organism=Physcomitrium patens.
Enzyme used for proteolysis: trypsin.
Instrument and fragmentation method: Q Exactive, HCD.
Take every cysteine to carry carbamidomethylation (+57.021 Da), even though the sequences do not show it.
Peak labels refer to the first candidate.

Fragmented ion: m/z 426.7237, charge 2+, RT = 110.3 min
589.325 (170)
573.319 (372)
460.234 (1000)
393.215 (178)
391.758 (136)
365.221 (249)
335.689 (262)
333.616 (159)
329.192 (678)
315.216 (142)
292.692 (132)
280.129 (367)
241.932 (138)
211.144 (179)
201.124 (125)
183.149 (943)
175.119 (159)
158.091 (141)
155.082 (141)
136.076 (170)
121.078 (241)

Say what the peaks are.
y(1) +R (175.119); y(3) +GP (329.192); y(4) +M (460.234); y(5) +I (573.319); y(6)^2 +P (335.689); b(3) +(pyro)-QAP (280.129); b(4) +I (393.215); y(1)-NH3 (158.091); a(2) (155.082); a(4) (365.221); int PI-CO (183.149); int PI (211.144)

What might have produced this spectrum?
(pyro)-QAPIMGPR
Est. probability: 99%